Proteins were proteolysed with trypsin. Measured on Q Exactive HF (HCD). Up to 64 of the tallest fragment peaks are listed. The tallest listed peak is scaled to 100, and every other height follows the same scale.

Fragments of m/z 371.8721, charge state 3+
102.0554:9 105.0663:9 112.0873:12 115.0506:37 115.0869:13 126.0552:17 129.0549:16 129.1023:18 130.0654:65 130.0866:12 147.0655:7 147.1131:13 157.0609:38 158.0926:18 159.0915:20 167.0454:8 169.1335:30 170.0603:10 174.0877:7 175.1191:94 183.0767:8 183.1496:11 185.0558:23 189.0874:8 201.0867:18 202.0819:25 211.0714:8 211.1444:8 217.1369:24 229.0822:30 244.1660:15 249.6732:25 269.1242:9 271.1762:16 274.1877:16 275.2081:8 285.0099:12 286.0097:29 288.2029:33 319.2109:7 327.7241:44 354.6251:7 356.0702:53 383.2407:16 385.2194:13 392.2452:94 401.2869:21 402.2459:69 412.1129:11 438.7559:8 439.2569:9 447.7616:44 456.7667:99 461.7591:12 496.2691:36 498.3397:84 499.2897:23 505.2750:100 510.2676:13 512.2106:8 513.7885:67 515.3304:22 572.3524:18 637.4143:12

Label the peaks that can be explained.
{"175.1191": "y1", "288.2029": "y2", "401.2869": "y3", "498.3397": "y4", "249.6732": "y4^2", "327.7241": "y5^2", "392.2452": "y6^2", "456.7667": "y7^2", "513.7885": "y8^2", "202.0819": "b2", "158.0926": "y1-NH3", "271.1762": "y2-NH3", "637.4143": "y5-NH3", "319.2109": "y5-NH3^2", "383.2407": "y6-H2O^2", "447.7616": "y7-H2O^2", "505.2750": "y8-NH3^2", "185.0558": "b2-NH3", "174.0877": "a2", "183.1496": "PI-CO internal", "211.1444": "PI internal", "102.0554": "Imm-E", "112.0873": "Imm-R-NH3"}

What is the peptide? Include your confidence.
SNEERPILR
Reliability: very strong, 99%

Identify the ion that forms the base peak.
m/z 505.2750, ion y8-NH3^2, the last 8 residues (NEERPILR), charge 2+ after loss of ammonia.

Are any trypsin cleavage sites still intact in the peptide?
No, none.